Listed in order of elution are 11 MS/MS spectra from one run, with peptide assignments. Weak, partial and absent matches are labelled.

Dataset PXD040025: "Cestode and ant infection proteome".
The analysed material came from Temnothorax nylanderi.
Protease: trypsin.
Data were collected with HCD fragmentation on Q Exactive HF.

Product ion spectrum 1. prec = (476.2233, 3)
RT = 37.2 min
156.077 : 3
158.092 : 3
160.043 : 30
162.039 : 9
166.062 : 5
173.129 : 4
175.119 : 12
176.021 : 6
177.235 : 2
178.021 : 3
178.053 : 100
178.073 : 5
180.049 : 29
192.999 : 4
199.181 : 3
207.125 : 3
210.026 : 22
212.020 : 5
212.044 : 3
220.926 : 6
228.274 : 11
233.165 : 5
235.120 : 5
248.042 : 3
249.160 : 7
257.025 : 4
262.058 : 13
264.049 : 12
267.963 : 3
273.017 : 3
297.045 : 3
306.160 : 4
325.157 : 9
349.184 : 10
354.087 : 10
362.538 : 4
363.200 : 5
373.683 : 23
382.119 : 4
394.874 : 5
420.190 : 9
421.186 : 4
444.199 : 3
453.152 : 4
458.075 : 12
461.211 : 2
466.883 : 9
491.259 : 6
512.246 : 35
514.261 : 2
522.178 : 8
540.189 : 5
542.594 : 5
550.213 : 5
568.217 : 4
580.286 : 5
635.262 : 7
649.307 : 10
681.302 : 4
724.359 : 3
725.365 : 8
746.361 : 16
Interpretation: M[Oxidation]DHVS[Dehydrated]IPHYSSR
Match probability: 50%
Also possible: M[Oxidation]D[Dehydrated]HVSIPHYSSR (35%); none of these (15%)
Too few site-determining ions to place the modification firmly.
Fragment matches for the first candidate:
156.077 : 3 (?)
158.092 : 3 (y1-NH3)
160.043 : 30 (?)
162.039 : 9 (?)
166.062 : 5 (?)
173.129 : 4 (?)
175.119 : 12 (y1)
176.021 : 6 (?)
177.235 : 2 (?)
178.021 : 3 (?)
178.053 : 100 (?)
178.073 : 5 (?)
180.049 : 29 (?)
192.999 : 4 (?)
199.181 : 3 (?)
207.125 : 3 (?)
210.026 : 22 (?)
212.020 : 5 (?)
212.044 : 3 (?)
220.926 : 6 (?)
228.274 : 11 (?)
233.165 : 5 (?)
235.120 : 5 (?)
248.042 : 3 (?)
249.160 : 7 (?)
257.025 : 4 (?)
262.058 : 13 (?)
264.049 : 12 (?)
267.963 : 3 (?)
273.017 : 3 (?)
297.045 : 3 (?)
306.160 : 4 (?)
325.157 : 9 (y5(2+))
349.184 : 10 (y3)
354.087 : 10 (?)
362.538 : 4 (?)
363.200 : 5 (?)
373.683 : 23 (y6(2+))
382.119 : 4 (b3-H2O)
394.874 : 5 (?)
420.190 : 9 (?)
421.186 : 4 (internal-DHVS[Dehydrated])
444.199 : 3 (?)
453.152 : 4 (?)
458.075 : 12 (?)
461.211 : 2 (?)
466.883 : 9 (?)
491.259 : 6 (?)
512.246 : 35 (y4)
514.261 : 2 (?)
522.178 : 8 (?)
540.189 : 5 (?)
542.594 : 5 (?)
550.213 : 5 (b5-H2O)
568.217 : 4 (b5)
580.286 : 5 (?)
635.262 : 7 (?)
649.307 : 10 (y5)
681.302 : 4 (b6)
724.359 : 3 (?)
725.365 : 8 (?)
746.361 : 16 (y6)

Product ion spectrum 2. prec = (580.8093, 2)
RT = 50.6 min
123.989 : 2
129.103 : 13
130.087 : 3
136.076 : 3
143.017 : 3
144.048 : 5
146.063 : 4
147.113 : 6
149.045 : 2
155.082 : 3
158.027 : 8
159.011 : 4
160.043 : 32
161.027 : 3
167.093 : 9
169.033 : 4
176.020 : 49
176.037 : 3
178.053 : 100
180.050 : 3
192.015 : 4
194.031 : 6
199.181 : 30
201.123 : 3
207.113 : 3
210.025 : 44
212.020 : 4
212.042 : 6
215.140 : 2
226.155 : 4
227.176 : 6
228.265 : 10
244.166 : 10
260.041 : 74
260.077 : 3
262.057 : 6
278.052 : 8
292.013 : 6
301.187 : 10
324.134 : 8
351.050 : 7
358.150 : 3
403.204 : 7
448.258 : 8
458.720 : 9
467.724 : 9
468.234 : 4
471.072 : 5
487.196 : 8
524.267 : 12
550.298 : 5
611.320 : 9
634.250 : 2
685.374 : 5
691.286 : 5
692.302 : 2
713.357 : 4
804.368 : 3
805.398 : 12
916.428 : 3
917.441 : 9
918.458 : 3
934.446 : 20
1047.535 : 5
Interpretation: LIEH[Carbamidomethyl]YFGPK
Match probability: 75%
Also possible: none of these (25%)
Fragment matches:
123.989 : 2 (?)
129.103 : 13 (y1-H2O)
130.087 : 3 (y1-NH3)
136.076 : 3 (immonium Y)
143.017 : 3 (?)
144.048 : 5 (?)
146.063 : 4 (?)
147.113 : 6 (y1)
149.045 : 2 (?)
155.082 : 3 (?)
158.027 : 8 (?)
159.011 : 4 (?)
160.043 : 32 (?)
161.027 : 3 (?)
167.093 : 9 (?)
169.033 : 4 (?)
176.020 : 49 (?)
176.037 : 3 (?)
178.053 : 100 (?)
180.050 : 3 (?)
192.015 : 4 (?)
194.031 : 6 (?)
199.181 : 30 (a2)
201.123 : 3 (?)
207.113 : 3 (?)
210.025 : 44 (?)
212.020 : 4 (?)
212.042 : 6 (?)
215.140 : 2 (?)
226.155 : 4 (y2-H2O)
227.176 : 6 (b2)
228.265 : 10 (?)
244.166 : 10 (y2)
260.041 : 74 (?)
260.077 : 3 (?)
262.057 : 6 (?)
278.052 : 8 (?)
292.013 : 6 (?)
301.187 : 10 (y3)
324.134 : 8 (?)
351.050 : 7 (?)
358.150 : 3 (?)
403.204 : 7 (y6(2+))
448.258 : 8 (y4)
458.720 : 9 (y7-H2O(2+))
467.724 : 9 (y7(2+))
468.234 : 4 (?)
471.072 : 5 (?)
487.196 : 8 (internal-EH[Carbamidomethyl]Y)
524.267 : 12 (y8(2+))
550.298 : 5 (b4)
611.320 : 9 (y5)
634.250 : 2 (?)
685.374 : 5 (?)
691.286 : 5 (?)
692.302 : 2 (?)
713.357 : 4 (b5)
804.368 : 3 (?)
805.398 : 12 (y6)
916.428 : 3 (y7-H2O)
917.441 : 9 (?)
918.458 : 3 (?)
934.446 : 20 (y7)
1047.535 : 5 (y8)

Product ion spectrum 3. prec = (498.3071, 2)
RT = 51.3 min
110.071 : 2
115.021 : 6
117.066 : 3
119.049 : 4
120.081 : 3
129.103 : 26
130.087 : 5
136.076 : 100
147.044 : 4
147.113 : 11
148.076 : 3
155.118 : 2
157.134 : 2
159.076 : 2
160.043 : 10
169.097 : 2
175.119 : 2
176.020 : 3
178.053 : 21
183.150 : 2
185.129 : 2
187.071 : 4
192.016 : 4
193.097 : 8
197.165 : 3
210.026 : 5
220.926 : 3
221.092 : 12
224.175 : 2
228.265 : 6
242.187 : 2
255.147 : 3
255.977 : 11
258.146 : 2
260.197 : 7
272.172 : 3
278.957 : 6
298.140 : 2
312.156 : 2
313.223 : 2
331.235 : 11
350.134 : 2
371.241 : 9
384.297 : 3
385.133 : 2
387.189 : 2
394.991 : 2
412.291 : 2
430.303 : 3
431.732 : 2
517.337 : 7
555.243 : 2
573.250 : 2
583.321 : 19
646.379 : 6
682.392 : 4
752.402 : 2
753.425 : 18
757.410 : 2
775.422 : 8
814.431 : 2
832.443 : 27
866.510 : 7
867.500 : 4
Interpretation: KLAVPDVPR at M+1
Match probability: 99%
Modifications: none
Bond coverage: 7 of 8
Residues the ladder does not order: P5-D6
Fragment matches:
110.071 : 2 (?)
115.021 : 6 (?)
117.066 : 3 (?)
119.049 : 4 (?)
120.081 : 3 (?)
129.103 : 26 (?)
130.087 : 5 (?)
136.076 : 100 (?)
147.044 : 4 (?)
147.113 : 11 (?)
148.076 : 3 (?)
155.118 : 2 (?)
157.134 : 2 (?)
159.076 : 2 (?)
160.043 : 10 (?)
169.097 : 2 (?)
175.119 : 2 (y1)
176.020 : 3 (?)
178.053 : 21 (?)
183.150 : 2 (?)
185.129 : 2 (?)
187.071 : 4 (?)
192.016 : 4 (?)
193.097 : 8 (?)
197.165 : 3 (?)
210.026 : 5 (?)
220.926 : 3 (?)
221.092 : 12 (?)
224.175 : 2 (b2-H2O)
228.265 : 6 (?)
242.187 : 2 (b2)
255.147 : 3 (y2-NH3)
255.977 : 11 (?)
258.146 : 2 (?)
260.197 : 7 (?)
272.172 : 3 (y2)
278.957 : 6 (?)
298.140 : 2 (?)
312.156 : 2 (?)
313.223 : 2 (b3)
331.235 : 11 (?)
350.134 : 2 (?)
371.241 : 9 (y3)
384.297 : 3 (a4)
385.133 : 2 (?)
387.189 : 2 (?)
394.991 : 2 (?)
412.291 : 2 (b4)
430.303 : 3 (?)
431.732 : 2 (?)
517.337 : 7 (?)
555.243 : 2 (?)
573.250 : 2 (?)
583.321 : 19 (y5)
646.379 : 6 (?)
682.392 : 4 (y6)
752.402 : 2 (?)
753.425 : 18 (y7)
757.410 : 2 (?)
775.422 : 8 (?)
814.431 : 2 (?)
832.443 : 27 (?)
866.510 : 7 (y8)
867.500 : 4 (?)

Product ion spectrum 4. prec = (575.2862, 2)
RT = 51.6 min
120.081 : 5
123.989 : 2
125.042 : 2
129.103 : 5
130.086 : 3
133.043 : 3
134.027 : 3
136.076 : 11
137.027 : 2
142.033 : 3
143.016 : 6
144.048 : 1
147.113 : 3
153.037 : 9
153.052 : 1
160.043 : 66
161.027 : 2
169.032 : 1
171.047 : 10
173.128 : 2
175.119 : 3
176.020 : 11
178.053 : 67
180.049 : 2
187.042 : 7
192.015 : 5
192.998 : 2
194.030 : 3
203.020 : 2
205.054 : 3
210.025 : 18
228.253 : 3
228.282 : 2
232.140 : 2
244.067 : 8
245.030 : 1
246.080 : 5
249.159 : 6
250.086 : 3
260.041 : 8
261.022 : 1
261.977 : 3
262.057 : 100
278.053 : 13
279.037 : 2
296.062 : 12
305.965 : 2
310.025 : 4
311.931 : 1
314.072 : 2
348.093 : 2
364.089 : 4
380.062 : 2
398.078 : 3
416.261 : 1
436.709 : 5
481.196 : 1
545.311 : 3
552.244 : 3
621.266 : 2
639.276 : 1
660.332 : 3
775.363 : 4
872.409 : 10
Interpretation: YLPDDELQR at M+1
Match probability: 85%
Also possible: none of these (15%)
Modifications: none
Bond coverage: 6 of 8
Residues the ladder does not order: Y1-L2, L7-Q8
Fragment matches:
120.081 : 5 (?)
123.989 : 2 (?)
125.042 : 2 (?)
129.103 : 5 (?)
130.086 : 3 (?)
133.043 : 3 (?)
134.027 : 3 (?)
136.076 : 11 (immonium Y)
137.027 : 2 (?)
142.033 : 3 (?)
143.016 : 6 (?)
144.048 : 1 (?)
147.113 : 3 (?)
153.037 : 9 (?)
153.052 : 1 (?)
160.043 : 66 (?)
161.027 : 2 (?)
169.032 : 1 (?)
171.047 : 10 (?)
173.128 : 2 (?)
175.119 : 3 (y1)
176.020 : 11 (?)
178.053 : 67 (?)
180.049 : 2 (?)
187.042 : 7 (?)
192.015 : 5 (?)
192.998 : 2 (?)
194.030 : 3 (?)
203.020 : 2 (?)
205.054 : 3 (?)
210.025 : 18 (?)
228.253 : 3 (?)
228.282 : 2 (?)
232.140 : 2 (?)
244.067 : 8 (?)
245.030 : 1 (?)
246.080 : 5 (?)
249.159 : 6 (a2)
250.086 : 3 (?)
260.041 : 8 (?)
261.022 : 1 (?)
261.977 : 3 (?)
262.057 : 100 (?)
278.053 : 13 (?)
279.037 : 2 (?)
296.062 : 12 (?)
305.965 : 2 (?)
310.025 : 4 (?)
311.931 : 1 (?)
314.072 : 2 (?)
348.093 : 2 (?)
364.089 : 4 (?)
380.062 : 2 (?)
398.078 : 3 (?)
416.261 : 1 (y3)
436.709 : 5 (y7(2+))
481.196 : 1 (?)
545.311 : 3 (y4)
552.244 : 3 (?)
621.266 : 2 (?)
639.276 : 1 (?)
660.332 : 3 (y5)
775.363 : 4 (y6)
872.409 : 10 (y7)

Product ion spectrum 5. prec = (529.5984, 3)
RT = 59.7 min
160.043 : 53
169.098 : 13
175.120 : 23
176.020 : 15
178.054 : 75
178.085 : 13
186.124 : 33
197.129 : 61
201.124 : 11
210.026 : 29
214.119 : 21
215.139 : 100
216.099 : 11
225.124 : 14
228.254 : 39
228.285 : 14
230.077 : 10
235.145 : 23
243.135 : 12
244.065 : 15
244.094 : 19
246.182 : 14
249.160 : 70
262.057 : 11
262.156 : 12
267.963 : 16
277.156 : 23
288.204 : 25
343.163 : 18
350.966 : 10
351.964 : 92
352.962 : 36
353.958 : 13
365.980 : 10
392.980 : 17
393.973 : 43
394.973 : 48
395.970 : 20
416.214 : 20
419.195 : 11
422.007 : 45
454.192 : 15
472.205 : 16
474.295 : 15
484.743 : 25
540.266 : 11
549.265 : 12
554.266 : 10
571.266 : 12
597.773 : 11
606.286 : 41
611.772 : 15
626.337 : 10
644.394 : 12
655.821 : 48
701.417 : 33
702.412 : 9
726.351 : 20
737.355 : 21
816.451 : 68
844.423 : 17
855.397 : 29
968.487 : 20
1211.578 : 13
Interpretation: LYVNELEDH[Carbamidomethyl]EIR
Match probability: 55%
Also possible: LYVNELEDHE[Carbamidomethyl]IR (10%); LYVNELED[Carbamidomethyl]HEIR (10%); none of these (25%)
Too few site-determining ions to place the modification firmly.
Fragment matches for the first candidate:
160.043 : 53 (?)
169.098 : 13 (?)
175.120 : 23 (y1)
176.020 : 15 (?)
178.054 : 75 (?)
178.085 : 13 (?)
186.124 : 33 (?)
197.129 : 61 (?)
201.124 : 11 (?)
210.026 : 29 (?)
214.119 : 21 (?)
215.139 : 100 (?)
216.099 : 11 (?)
225.124 : 14 (?)
228.254 : 39 (?)
228.285 : 14 (?)
230.077 : 10 (?)
235.145 : 23 (?)
243.135 : 12 (?)
244.065 : 15 (?)
244.094 : 19 (?)
246.182 : 14 (?)
249.160 : 70 (a2)
262.057 : 11 (?)
262.156 : 12 (?)
267.963 : 16 (?)
277.156 : 23 (b2)
288.204 : 25 (y2)
343.163 : 18 (internal-VNE)
350.966 : 10 (?)
351.964 : 92 (?)
352.962 : 36 (?)
353.958 : 13 (?)
365.980 : 10 (?)
392.980 : 17 (?)
393.973 : 43 (?)
394.973 : 48 (?)
395.970 : 20 (?)
416.214 : 20 (?)
419.195 : 11 (y6-H2O(2+))
422.007 : 45 (?)
454.192 : 15 (?)
472.205 : 16 (?)
474.295 : 15 (?)
484.743 : 25 (y7(2+))
540.266 : 11 (y8-H2O(2+))
549.265 : 12 (y8(2+))
554.266 : 10 (?)
571.266 : 12 (?)
597.773 : 11 (y9-NH3(2+))
606.286 : 41 (y9(2+))
611.772 : 15 (?)
626.337 : 10 (?)
644.394 : 12 (?)
655.821 : 48 (y10(2+))
701.417 : 33 (?)
702.412 : 9 (?)
726.351 : 20 (y5)
737.355 : 21 (y11(2+))
816.451 : 68 (?)
844.423 : 17 (b7-NH3)
855.397 : 29 (y6)
968.487 : 20 (y7)
1211.578 : 13 (y9)

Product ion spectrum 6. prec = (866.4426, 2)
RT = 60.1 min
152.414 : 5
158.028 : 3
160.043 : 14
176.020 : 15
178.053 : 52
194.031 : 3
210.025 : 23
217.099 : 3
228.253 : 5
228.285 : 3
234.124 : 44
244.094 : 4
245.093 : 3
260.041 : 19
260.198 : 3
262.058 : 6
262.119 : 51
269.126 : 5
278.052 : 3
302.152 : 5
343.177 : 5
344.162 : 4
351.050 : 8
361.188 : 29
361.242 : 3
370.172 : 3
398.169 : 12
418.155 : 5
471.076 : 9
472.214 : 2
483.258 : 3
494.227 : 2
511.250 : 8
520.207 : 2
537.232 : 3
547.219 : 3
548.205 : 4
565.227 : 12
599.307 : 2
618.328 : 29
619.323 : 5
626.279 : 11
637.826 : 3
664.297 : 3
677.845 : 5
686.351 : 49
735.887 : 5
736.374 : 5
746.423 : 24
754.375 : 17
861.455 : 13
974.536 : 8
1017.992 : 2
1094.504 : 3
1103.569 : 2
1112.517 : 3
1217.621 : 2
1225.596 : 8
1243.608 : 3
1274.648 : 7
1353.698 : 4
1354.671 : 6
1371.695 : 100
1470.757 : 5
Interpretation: NFVPGNEIDKPC[Carbamidomethyl]TIK
Match probability: 99%
Modifications: carbamidomethylation on C12
Mass error: +2.6 ppm
Bond coverage: 11 of 14
Residues the ladder does not order: N1-F2, P11-C12, I14-K15
Fragment matches:
152.414 : 5 (?)
158.028 : 3 (?)
160.043 : 14 (?)
176.020 : 15 (?)
178.053 : 52 (?)
194.031 : 3 (?)
210.025 : 23 (?)
217.099 : 3 (?)
228.253 : 5 (?)
228.285 : 3 (?)
234.124 : 44 (a2)
244.094 : 4 (internal-NE)
245.093 : 3 (b2-NH3)
260.041 : 19 (?)
260.198 : 3 (y2)
262.058 : 6 (?)
262.119 : 51 (b2)
269.126 : 5 (internal-PGN)
278.052 : 3 (?)
302.152 : 5 (?)
343.177 : 5 (b3-H2O)
344.162 : 4 (b3-NH3)
351.050 : 8 (?)
361.188 : 29 (b3)
361.242 : 3 (y3)
370.172 : 3 (?)
398.169 : 12 (internal-PGNE)
418.155 : 5 (?)
471.076 : 9 (?)
472.214 : 2 (?)
483.258 : 3 (?)
494.227 : 2 (?)
511.250 : 8 (internal-PGNEI)
520.207 : 2 (?)
537.232 : 3 (?)
547.219 : 3 (?)
548.205 : 4 (?)
565.227 : 12 (?)
599.307 : 2 (?)
618.328 : 29 (y5)
619.323 : 5 (?)
626.279 : 11 (internal-PGNEID)
637.826 : 3 (y11(2+))
664.297 : 3 (?)
677.845 : 5 (y12-NH3(2+))
686.351 : 49 (y12(2+))
735.887 : 5 (y13(2+))
736.374 : 5 (?)
746.423 : 24 (y6)
754.375 : 17 (?)
861.455 : 13 (y7)
974.536 : 8 (y8)
1017.992 : 2 (?)
1094.504 : 3 (?)
1103.569 : 2 (y9)
1112.517 : 3 (?)
1217.621 : 2 (y10)
1225.596 : 8 (?)
1243.608 : 3 (?)
1274.648 : 7 (y11)
1353.698 : 4 (y12-H2O)
1354.671 : 6 (y12-NH3)
1371.695 : 100 (y12)
1470.757 : 5 (y13)

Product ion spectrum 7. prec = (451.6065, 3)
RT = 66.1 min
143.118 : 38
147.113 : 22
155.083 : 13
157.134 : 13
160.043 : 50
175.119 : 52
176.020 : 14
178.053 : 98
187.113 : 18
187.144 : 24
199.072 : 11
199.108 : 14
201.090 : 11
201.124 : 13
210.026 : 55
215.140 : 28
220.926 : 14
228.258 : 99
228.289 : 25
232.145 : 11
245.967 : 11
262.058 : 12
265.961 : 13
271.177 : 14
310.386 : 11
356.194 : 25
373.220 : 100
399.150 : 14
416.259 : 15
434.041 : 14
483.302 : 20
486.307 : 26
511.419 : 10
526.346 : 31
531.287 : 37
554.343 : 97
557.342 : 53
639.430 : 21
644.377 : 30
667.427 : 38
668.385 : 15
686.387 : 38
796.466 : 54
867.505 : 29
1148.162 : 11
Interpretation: [Carbamidomethyl]-VRVAAIEALPTR
Match probability: 50%
Also possible: none of these (50%)
Fragment matches:
143.118 : 38 (?)
147.113 : 22 (?)
155.083 : 13 (?)
157.134 : 13 (?)
160.043 : 50 (?)
175.119 : 52 (y1)
176.020 : 14 (?)
178.053 : 98 (?)
187.113 : 18 (y3(2+))
187.144 : 24 (?)
199.072 : 11 (?)
199.108 : 14 (internal-PT)
201.090 : 11 (?)
201.124 : 13 (?)
210.026 : 55 (?)
215.140 : 28 (?)
220.926 : 14 (?)
228.258 : 99 (?)
228.289 : 25 (?)
232.145 : 11 (?)
245.967 : 11 (?)
262.058 : 12 (?)
265.961 : 13 (?)
271.177 : 14 (?)
310.386 : 11 (?)
356.194 : 25 (y3-NH3)
373.220 : 100 (y3)
399.150 : 14 (?)
416.259 : 15 (?)
434.041 : 14 (?)
483.302 : 20 (b4)
486.307 : 26 (y4)
511.419 : 10 (?)
526.346 : 31 (a5)
531.287 : 37 (?)
554.343 : 97 (b5)
557.342 : 53 (y5)
639.430 : 21 (a6)
644.377 : 30 (?)
667.427 : 38 (b6)
668.385 : 15 (?)
686.387 : 38 (y6)
796.466 : 54 (b7)
867.505 : 29 (b8)
1148.162 : 11 (?)

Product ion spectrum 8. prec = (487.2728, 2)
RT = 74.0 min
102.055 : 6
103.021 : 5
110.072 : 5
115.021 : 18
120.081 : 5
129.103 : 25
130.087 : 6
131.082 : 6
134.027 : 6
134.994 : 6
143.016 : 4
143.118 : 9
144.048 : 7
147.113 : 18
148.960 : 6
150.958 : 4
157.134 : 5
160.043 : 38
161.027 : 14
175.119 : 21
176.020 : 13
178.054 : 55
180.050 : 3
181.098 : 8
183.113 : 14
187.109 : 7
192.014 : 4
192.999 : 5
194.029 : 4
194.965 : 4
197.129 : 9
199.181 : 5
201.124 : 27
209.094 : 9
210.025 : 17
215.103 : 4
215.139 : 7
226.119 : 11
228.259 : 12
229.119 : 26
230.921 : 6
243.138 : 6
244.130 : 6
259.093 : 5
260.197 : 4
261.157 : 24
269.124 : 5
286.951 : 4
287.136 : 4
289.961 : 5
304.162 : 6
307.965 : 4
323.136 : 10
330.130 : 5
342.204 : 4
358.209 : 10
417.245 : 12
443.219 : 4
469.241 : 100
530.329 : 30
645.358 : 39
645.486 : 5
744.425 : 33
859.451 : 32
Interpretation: LDVDLIER at M+1
Match probability: 99%
Modifications: none
Bond coverage: 7 of 7
Residues the ladder does not order: none
Fragment matches:
102.055 : 6 (immonium E)
103.021 : 5 (?)
110.072 : 5 (?)
115.021 : 18 (?)
120.081 : 5 (?)
129.103 : 25 (?)
130.087 : 6 (?)
131.082 : 6 (?)
134.027 : 6 (?)
134.994 : 6 (?)
143.016 : 4 (?)
143.118 : 9 (?)
144.048 : 7 (?)
147.113 : 18 (?)
148.960 : 6 (?)
150.958 : 4 (?)
157.134 : 5 (?)
160.043 : 38 (?)
161.027 : 14 (?)
175.119 : 21 (y1)
176.020 : 13 (?)
178.054 : 55 (?)
180.050 : 3 (?)
181.098 : 8 (?)
183.113 : 14 (?)
187.109 : 7 (?)
192.014 : 4 (?)
192.999 : 5 (?)
194.029 : 4 (?)
194.965 : 4 (?)
197.129 : 9 (?)
199.181 : 5 (?)
201.124 : 27 (a2)
209.094 : 9 (?)
210.025 : 17 (?)
215.103 : 4 (?)
215.139 : 7 (?)
226.119 : 11 (?)
228.259 : 12 (?)
229.119 : 26 (b2)
230.921 : 6 (?)
243.138 : 6 (?)
244.130 : 6 (?)
259.093 : 5 (?)
260.197 : 4 (?)
261.157 : 24 (?)
269.124 : 5 (?)
286.951 : 4 (?)
287.136 : 4 (y2-NH3)
289.961 : 5 (?)
304.162 : 6 (y2)
307.965 : 4 (?)
323.136 : 10 (?)
330.130 : 5 (internal-DVD)
342.204 : 4 (internal-DLI)
358.209 : 10 (?)
417.245 : 12 (y3)
443.219 : 4 (?)
469.241 : 100 (?)
530.329 : 30 (y4)
645.358 : 39 (y5)
645.486 : 5 (?)
744.425 : 33 (y6)
859.451 : 32 (y7)

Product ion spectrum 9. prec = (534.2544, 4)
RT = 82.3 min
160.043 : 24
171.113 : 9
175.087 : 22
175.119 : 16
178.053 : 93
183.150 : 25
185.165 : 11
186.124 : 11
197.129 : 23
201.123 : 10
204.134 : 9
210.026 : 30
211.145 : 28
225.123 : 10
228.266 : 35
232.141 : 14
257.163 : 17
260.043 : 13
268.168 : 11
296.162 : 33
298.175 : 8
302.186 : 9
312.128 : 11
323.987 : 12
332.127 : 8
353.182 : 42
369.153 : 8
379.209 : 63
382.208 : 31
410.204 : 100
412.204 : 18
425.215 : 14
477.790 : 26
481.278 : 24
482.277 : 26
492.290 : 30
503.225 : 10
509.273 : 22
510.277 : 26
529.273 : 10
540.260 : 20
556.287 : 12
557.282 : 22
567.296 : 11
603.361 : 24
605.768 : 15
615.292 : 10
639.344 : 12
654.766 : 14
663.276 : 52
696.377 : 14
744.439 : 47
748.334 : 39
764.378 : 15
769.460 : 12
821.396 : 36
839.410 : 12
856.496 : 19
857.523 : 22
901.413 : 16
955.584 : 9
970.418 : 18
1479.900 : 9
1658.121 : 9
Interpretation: [Carbamidomethyl]-RSSDGNLNHGDDLGFIFGR
Match probability: 30%
Also possible: none of these (70%)
Fragment matches:
160.043 : 24 (?)
171.113 : 9 (?)
175.087 : 22 (?)
175.119 : 16 (y1)
178.053 : 93 (?)
183.150 : 25 (?)
185.165 : 11 (?)
186.124 : 11 (?)
197.129 : 23 (?)
201.123 : 10 (?)
204.134 : 9 (?)
210.026 : 30 (?)
211.145 : 28 (?)
225.123 : 10 (?)
228.266 : 35 (?)
232.141 : 14 (y2)
257.163 : 17 (?)
260.043 : 13 (?)
268.168 : 11 (?)
296.162 : 33 (?)
298.175 : 8 (?)
302.186 : 9 (?)
312.128 : 11 (?)
323.987 : 12 (?)
332.127 : 8 (?)
353.182 : 42 (?)
369.153 : 8 (?)
379.209 : 63 (y3)
382.208 : 31 (?)
410.204 : 100 (?)
412.204 : 18 (?)
425.215 : 14 (?)
477.790 : 26 (?)
481.278 : 24 (?)
482.277 : 26 (?)
492.290 : 30 (y4)
503.225 : 10 (b4)
509.273 : 22 (?)
510.277 : 26 (?)
529.273 : 10 (?)
540.260 : 20 (y10-NH3(2+))
556.287 : 12 (?)
557.282 : 22 (?)
567.296 : 11 (?)
603.361 : 24 (?)
605.768 : 15 (b11(2+))
615.292 : 10 (?)
639.344 : 12 (?)
654.766 : 14 (b12-NH3(2+))
663.276 : 52 (b12(2+))
696.377 : 14 (y6)
744.439 : 47 (?)
748.334 : 39 (b14(2+))
764.378 : 15 (?)
769.460 : 12 (?)
821.396 : 36 (?)
839.410 : 12 (?)
856.496 : 19 (?)
857.523 : 22 (?)
901.413 : 16 (b8)
955.584 : 9 (?)
970.418 : 18 (?)
1479.900 : 9 (?)
1658.121 : 9 (?)

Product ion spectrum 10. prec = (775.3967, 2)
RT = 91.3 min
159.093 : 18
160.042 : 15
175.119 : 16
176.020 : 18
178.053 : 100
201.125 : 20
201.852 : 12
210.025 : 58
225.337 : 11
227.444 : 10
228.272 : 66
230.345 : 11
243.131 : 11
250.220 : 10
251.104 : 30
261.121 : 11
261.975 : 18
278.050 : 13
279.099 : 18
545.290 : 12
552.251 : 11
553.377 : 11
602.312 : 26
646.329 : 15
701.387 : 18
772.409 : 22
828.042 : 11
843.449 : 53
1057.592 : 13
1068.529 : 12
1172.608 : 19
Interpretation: DYVDTIAAVGPLC[Carbamidomethyl]R
Match probability: 90%
Modifications: carbamidomethylation on C13
Mass error: +11.7 ppm
Bond coverage: 9 of 13
Residues the ladder does not order: D1-Y2, T5-I6, P11-C13
Fragment matches:
159.093 : 18 (?)
160.042 : 15 (?)
175.119 : 16 (y1)
176.020 : 18 (?)
178.053 : 100 (?)
201.125 : 20 (?)
201.852 : 12 (?)
210.025 : 58 (?)
225.337 : 11 (?)
227.444 : 10 (?)
228.272 : 66 (?)
230.345 : 11 (?)
243.131 : 11 (?)
250.220 : 10 (?)
251.104 : 30 (a2)
261.121 : 11 (?)
261.975 : 18 (?)
278.050 : 13 (?)
279.099 : 18 (b2)
545.290 : 12 (y4)
552.251 : 11 (?)
553.377 : 11 (?)
602.312 : 26 (y5)
646.329 : 15 (?)
701.387 : 18 (y6)
772.409 : 22 (y7)
828.042 : 11 (?)
843.449 : 53 (y8)
1057.592 : 13 (y10)
1068.529 : 12 (?)
1172.608 : 19 (y11)

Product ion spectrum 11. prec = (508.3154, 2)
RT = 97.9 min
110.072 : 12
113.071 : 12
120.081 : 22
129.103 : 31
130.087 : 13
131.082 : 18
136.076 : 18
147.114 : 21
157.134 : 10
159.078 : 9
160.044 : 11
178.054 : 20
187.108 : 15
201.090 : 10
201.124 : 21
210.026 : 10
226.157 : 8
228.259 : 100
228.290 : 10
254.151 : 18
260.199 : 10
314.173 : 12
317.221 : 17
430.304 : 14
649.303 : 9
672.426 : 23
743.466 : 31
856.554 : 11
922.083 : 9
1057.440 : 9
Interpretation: GTLAELIGLK at M+1
Match probability: 99%
Modifications: none
Bond coverage: 7 of 9
Residues the ladder does not order: G1-T2, E5-L6
Fragment matches:
110.072 : 12 (?)
113.071 : 12 (?)
120.081 : 22 (?)
129.103 : 31 (y1-H2O)
130.087 : 13 (y1-NH3)
131.082 : 18 (a2)
136.076 : 18 (?)
147.114 : 21 (y1)
157.134 : 10 (?)
159.078 : 9 (b2)
160.044 : 11 (?)
178.054 : 20 (?)
187.108 : 15 (?)
201.090 : 10 (?)
201.124 : 21 (?)
210.026 : 10 (?)
226.157 : 8 (?)
228.259 : 100 (?)
228.290 : 10 (?)
254.151 : 18 (b3-H2O)
260.199 : 10 (y2)
314.173 : 12 (internal-LAE)
317.221 : 17 (y3)
430.304 : 14 (y4)
649.303 : 9 (?)
672.426 : 23 (y6)
743.466 : 31 (y7)
856.554 : 11 (y8)
922.083 : 9 (?)
1057.440 : 9 (?)